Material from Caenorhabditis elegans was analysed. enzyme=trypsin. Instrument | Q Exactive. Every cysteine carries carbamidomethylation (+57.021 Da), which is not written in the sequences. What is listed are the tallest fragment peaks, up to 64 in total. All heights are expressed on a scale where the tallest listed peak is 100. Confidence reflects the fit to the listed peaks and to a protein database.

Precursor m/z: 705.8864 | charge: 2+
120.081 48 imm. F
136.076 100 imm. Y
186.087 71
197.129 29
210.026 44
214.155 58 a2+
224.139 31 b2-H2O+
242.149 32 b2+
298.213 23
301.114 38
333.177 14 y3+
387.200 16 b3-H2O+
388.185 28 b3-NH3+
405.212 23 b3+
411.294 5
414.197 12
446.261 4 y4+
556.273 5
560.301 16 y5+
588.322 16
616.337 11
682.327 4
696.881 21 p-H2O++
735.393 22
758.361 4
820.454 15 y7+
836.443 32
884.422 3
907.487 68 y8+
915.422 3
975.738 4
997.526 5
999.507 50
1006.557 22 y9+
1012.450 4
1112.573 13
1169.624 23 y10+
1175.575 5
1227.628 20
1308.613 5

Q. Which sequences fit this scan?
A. QLYVSLFNLDAK
Assignment confidence: 0.99
Apparently also in the isolation window: NADIYTFWNIR, charge 2, m/z 706.85; its peaks: b2+ 186.09, b3+ 301.11, b4+ 414.20, y4+ 588.32, y5+ 735.39, y6+ 836.44, y7+ 999.51